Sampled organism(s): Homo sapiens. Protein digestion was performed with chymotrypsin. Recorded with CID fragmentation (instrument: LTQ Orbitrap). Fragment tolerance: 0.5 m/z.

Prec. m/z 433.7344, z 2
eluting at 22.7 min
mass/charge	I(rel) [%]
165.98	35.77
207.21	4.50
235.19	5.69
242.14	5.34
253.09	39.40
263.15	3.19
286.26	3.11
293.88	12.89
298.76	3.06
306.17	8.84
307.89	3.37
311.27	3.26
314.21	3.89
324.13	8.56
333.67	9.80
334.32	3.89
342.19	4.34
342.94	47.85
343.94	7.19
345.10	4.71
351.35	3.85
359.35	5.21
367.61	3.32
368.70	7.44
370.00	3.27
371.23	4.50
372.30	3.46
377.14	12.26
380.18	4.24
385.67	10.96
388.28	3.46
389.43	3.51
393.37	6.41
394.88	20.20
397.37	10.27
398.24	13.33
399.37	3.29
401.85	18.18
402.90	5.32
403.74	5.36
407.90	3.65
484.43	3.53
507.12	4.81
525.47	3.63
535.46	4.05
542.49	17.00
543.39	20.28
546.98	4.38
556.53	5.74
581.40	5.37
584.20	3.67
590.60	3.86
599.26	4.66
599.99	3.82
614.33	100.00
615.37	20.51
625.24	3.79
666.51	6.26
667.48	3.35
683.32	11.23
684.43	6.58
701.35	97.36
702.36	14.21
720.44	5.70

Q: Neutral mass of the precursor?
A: The expression (m/z − 1.00728) × 2 evaluates to 865.454 Da.

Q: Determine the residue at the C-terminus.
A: That is phenylalanine (F).

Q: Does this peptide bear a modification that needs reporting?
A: Nope.

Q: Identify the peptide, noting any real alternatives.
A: QLGTTISF (95%)

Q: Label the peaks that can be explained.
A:
- 165.98: y(1)
- 253.09: y(2)
- 625.24: y(6)
- 242.14: b(2)
- 614.33: b(6)
- 701.35: b(7)
- 720.44: y(7)-H2O
- 683.32: b(7)-H2O
- 615.37: b(6) M+1
- 702.36: b(7) M+1

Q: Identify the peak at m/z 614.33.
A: m/z 614.33 = b(6); the first 6 residues (QLGTTI), charge 1+.

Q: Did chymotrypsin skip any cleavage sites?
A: Count: 1. Location: after L2.